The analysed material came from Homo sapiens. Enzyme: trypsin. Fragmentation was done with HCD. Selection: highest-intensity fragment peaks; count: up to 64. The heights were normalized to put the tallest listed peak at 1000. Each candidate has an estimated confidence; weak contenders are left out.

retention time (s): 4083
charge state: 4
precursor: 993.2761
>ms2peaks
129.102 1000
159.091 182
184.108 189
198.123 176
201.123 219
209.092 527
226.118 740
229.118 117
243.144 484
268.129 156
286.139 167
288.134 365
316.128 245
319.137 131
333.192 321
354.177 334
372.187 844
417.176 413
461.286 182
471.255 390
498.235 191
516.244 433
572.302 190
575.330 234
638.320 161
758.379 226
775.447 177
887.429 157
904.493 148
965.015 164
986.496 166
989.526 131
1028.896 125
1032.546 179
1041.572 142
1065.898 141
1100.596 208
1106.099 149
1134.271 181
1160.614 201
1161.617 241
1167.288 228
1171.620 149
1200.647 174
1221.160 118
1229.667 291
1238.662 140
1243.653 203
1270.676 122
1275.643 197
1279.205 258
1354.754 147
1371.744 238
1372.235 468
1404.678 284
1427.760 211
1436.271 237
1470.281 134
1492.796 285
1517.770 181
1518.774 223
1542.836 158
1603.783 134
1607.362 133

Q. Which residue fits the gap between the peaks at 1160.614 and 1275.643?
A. The gap equals 115.029 and corresponds to aspartate (D), which has a residue mass of 115.027.

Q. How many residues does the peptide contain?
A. 33 amino acid residues.

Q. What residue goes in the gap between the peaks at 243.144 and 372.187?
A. Peak-to-peak difference 129.043; matches glutamate (E), residue mass 129.043.

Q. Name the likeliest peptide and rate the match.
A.
  NKEVTWEVLEGEVEKEALKKIIEDQQESLNKWK, 99%

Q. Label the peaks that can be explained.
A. y1-18 (129.102), W immonium (159.091), int(VT) (201.123), b2-17 (226.118), int(EV) (229.118), b2 (243.144), int(GEV-18) (268.129), int(GEV) (286.139), int(TW) (288.134), int(WE) (316.128), y2 (333.192), b3-18 (354.177), b3 (372.187), int(TWE) (417.176), y3 (461.286), b4 (471.255), int(EVTW) (516.244), b5 (572.302), y4 (575.330), y10^2+ (638.320), b6 (758.379), y6 (775.447), b7 (887.429), y7 (904.493), b8 (986.496), y8 (1032.546), b27^3+ (1065.898), y18^2+ (1100.596), y9 (1160.614), b20-18^2+ (1161.617), y29^3+ (1167.288), y10 (1275.643), y23^2+ (1371.744), y23^2+ iso1 (1372.235), y11 (1404.678), y24-17^2+ (1427.760), y24^2+ (1436.271), y25^2+ (1492.796), y12 (1517.770), y12 iso1 (1518.774)

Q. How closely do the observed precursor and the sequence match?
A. Theoretical m/z = 993.2757, thus error = +0.4 ppm.

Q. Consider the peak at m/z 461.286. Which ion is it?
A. The ion y3 accounts for m/z 461.286: the last 3 residues (KWK), charge 1+.

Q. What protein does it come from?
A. Lupus La protein (SSB, P05455), residues 298 to 330.